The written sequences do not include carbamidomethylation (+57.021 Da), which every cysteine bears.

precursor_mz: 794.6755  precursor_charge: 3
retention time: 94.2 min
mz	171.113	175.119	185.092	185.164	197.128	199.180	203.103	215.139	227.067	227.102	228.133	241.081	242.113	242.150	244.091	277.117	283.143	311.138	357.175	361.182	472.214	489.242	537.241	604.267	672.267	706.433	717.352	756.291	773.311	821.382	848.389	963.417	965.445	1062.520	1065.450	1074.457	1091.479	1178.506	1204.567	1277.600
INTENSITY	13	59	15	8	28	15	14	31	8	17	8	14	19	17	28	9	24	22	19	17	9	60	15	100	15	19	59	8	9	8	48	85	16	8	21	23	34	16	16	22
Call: ELGENM(+15.99)TEEELQDMIDQADR
Chance of being right: 90%
Not ruled out: none close
Chemical formula: C94H152N26O42S2; Monoisotopic mass: 2380.9999 Da; Error: +2.0 ppm; Taxon: Phaeocystis antarctica; Neutral mass: 2381.005 Da; Order not shown by the fragments: E1-E10, A18-D19
Assignments: internal LG 171.11; y1 175.12; a2 215.14; internal LQ 242.15; internal EN 244.09; internal LQD 357.18; y3 361.18; y4-NH3 472.21; y4 489.24; y9-H2O++ 537.24; y5 604.27; b6-H2O 672.27; y6 717.35; b7-H2O 773.31; y7 848.39; y8 963.42; y9-NH3 1074.46; y9 1091.48; y10 1204.57

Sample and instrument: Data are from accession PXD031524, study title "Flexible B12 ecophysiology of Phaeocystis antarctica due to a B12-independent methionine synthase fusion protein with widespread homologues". The material is from Phaeocystis antarctica. Proteins were subjected to digestion with trypsin. The mass spectrometer used for acquisition was Q Exactive.